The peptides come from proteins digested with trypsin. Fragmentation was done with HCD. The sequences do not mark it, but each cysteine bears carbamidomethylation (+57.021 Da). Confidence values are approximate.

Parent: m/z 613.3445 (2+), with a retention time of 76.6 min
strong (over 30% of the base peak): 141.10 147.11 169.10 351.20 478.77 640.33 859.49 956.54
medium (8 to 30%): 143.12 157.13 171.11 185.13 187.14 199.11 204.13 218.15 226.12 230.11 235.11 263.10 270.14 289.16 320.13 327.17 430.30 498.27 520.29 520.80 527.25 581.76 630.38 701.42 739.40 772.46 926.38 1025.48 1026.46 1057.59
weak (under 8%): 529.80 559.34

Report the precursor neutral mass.
It comes to 1224.674 Da, via (m/z − 1.00728) × 2.

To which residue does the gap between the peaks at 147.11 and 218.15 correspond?
Between the peaks lies a gap of 71.04, matching alanine (A), for which the residue mass is 71.04.

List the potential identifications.
APTPSAAAELVAK
Probability correct: 99%

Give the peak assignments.
147.11 y(1)+, 218.15 y(2)+, 430.30 y(4)+, 559.34 y(5)+, 630.38 y(6)+, 701.42 y(7)+, 772.46 y(8)+, 859.49 y(9)+, 956.54 y(10)+, 478.77 y(10)++, 1057.59 y(11)+, 169.10 b(2)+, 270.14 b(3)+, 520.29 y(11)-H2O++, 141.10 a(2)+, 143.12 int VA-CO, 171.11 int VA, 199.11 int PT, 230.11 int SAA, 327.17 int PSAA, 527.25 int PSAAAE, 520.80 y(11)-H2O++ 13C

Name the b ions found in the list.
b2 and b3.

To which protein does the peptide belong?
Exodeoxyribonuclease 7 large subunit (xseA, A0A1Z3NCL1, Bdellovibrio bacteriovorus), residues 278 to 290.

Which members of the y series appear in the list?
y1, y2, y4, y5, y6, y7, y8, y9, y10 and y11.

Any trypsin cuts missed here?
The peptide contains none.